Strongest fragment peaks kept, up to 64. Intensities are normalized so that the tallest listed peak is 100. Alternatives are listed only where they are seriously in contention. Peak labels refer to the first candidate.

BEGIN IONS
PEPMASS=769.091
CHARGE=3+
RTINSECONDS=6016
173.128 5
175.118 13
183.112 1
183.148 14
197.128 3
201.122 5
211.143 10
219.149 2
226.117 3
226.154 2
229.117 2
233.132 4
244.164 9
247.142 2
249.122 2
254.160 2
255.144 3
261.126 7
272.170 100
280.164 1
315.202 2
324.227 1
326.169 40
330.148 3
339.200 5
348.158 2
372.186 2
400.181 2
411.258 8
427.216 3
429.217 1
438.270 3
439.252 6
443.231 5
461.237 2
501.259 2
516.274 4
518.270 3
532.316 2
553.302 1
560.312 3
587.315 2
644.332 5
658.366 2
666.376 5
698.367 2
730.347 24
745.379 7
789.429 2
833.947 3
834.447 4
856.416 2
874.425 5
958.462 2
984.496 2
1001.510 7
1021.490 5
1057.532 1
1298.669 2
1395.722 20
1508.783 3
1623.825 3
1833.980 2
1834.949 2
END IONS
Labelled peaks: 175.118 -> y1 +R, 272.170 -> y2 +P, 789.429 -> y6, 1001.510 -> y8 +PD, 501.259 -> y8^2, 833.947 -> y15^2, 201.122 -> b2 +VT, 411.258 -> b4 +PL, 254.160 -> y2-H2O, 255.144 -> y2-NH3, 183.112 -> b2-H2O, 280.164 -> b3-H2O, 173.128 -> a2, 226.117 -> PGA internal, 326.169 -> PLD internal, 339.200 -> IPGA internal, 427.216 -> TPLD internal, 438.270 -> PGALV internal, 439.252 -> PLDI internal, 518.270 -> DVFR internal, 730.347 -> PDVFRD internal, 834.447 -> y15^2 13C
Peptide matches:
  VTPLDIPGALVIDPDVFRDPR	good, 90%
Formula: C105H169N27O31
Monoisotopic mass: 2304.2478 Da
Intensity explained: 61%
Bond coverage: 7 of 20
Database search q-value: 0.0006
From protein: dTDP-4-dehydrorhamnose 3,5-epimerase (rmlC, A0A0K2GIC6)
Protein positions: 3-23
Protein's organism: Nitrospira moscoviensis
Stretches of unproven order: V1-T2, P3-L4, D5-I6, P7-D13, P14-D15, V16-D19

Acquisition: Material from Nitrospira moscoviensis was analysed. Sample conditions: run type: fraction series; strain: M-1; genome: NZ_CP011801.1; material: cells; medium: NOB mineral salts medium with nitrite; setting: membrane bioreactor, steady state; extract: soluble protein fraction, high pH reversed-phase fractionated; fraction: high pH fraction 7. The peptides result from digestion with trypsin. For these measurements the instrument was Q Exactive.